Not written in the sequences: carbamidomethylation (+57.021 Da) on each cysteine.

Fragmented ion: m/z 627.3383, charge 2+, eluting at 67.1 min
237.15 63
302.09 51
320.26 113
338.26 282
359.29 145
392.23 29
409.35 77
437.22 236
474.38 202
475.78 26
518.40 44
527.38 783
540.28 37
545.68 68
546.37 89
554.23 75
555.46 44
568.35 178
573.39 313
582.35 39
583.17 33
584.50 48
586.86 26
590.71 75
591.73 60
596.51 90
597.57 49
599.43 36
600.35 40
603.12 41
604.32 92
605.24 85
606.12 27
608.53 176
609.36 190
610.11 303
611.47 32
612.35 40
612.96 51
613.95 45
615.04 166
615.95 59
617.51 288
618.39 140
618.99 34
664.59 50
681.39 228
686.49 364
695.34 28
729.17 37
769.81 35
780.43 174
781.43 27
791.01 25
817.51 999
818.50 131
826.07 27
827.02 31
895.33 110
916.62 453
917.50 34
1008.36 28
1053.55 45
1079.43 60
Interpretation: AEHVMLVDLAR [99%]
Molecular formula: C54H92N16O16S
Calculated mass: 1252.6598 Da
Share of listed intensity explained: 59%
Bonds covered: 7 of 10
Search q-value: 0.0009
Source protein: Anthranilate synthase component 1 (TRP2, P00899)
Species: Saccharomyces cerevisiae
Order taken from the database: A1-E2, L9-R11
Peaks accounted for: y7 817.51, y9 2+ 527.38, y8 916.62, y6 686.49, y5 573.39, b3 338.26, b4 437.22, b6 681.39, y4 474.38, b5 568.35, b7 780.43, y3 359.29, y7 13C 818.50, b3-H2O 320.26, y9 1053.55, y8 13C 917.50, b7 13C 781.43

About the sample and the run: This one is from Saccharomyces cerevisiae. The study looks for older proteins that are asymmetrically kept by budding yeast mother cells during division. Cells were synchronized in G1 with alpha-factor mating pheromone, then grown through one cycle while newly made proteins were labelled with a stable isotope amino acid. Mother and daughter cells were then separated and analysed in three datasets, each split into fractions. Sample conditions: material: mother cells; treatment: alpha-factor synchronization; time: one cell cycle after G1 release; fraction: fraction 8. The proteins were cleaved with trypsin. Analysis was carried out on LTQ Orbitrap. The fragment scans are low resolution (about ±0.5 m/z).